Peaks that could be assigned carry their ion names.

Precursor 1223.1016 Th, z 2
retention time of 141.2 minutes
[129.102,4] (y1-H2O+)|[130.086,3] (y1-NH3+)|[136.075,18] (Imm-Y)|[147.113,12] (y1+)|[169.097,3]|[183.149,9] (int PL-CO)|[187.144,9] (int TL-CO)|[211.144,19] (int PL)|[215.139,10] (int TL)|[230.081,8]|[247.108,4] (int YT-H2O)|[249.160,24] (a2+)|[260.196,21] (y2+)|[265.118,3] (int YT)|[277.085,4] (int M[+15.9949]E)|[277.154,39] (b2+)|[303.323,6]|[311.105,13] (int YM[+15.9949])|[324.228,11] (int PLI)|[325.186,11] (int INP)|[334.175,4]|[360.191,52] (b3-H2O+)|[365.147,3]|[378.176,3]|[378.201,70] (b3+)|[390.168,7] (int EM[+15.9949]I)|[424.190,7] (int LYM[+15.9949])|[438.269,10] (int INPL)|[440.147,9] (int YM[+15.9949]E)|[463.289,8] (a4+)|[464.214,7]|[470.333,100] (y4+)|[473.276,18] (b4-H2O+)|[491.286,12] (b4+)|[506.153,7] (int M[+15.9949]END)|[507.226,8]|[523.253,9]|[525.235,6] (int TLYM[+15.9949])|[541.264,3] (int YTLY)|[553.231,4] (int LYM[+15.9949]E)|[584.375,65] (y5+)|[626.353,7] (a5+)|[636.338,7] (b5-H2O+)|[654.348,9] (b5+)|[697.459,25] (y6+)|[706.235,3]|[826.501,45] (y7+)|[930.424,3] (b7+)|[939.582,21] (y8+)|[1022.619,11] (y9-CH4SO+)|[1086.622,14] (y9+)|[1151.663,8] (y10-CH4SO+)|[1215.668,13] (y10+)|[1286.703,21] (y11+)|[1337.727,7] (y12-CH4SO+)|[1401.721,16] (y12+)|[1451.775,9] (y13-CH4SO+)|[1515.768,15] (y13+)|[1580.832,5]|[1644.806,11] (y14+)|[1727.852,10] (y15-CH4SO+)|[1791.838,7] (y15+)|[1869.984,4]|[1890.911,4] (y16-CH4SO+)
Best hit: LYTLYM[+15.9949]ENDAEM[+15.9949]IEINPLIK
Probability correct: 99%
PTMs: oxidation on M6 and oxidation on M12 | Chemical formula: C109H173N23O36S2 | Error: +1.3 ppm | Backbone bonds with an ion: 17 of 19 | Measured neutral mass: 2444.189 Da | Order not shown by the fragments: L1-Y2, P17-L18

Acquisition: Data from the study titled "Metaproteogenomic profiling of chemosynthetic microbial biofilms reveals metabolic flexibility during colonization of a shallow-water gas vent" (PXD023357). Conditions of this sample: organism: microbial mat metagenome (Epsilon- and Gammaproteobacteria); material: filamentous microbial biofilm; setting: shallow-water marine gas vent, about 3 m depth; extract: total protein, Laemmli buffer and urea, in-gel trypsin digest; method: label-free nanoLC-MS/MS, C18, Q Exactive HF, data-dependent acquisition. Cleaved with trypsin.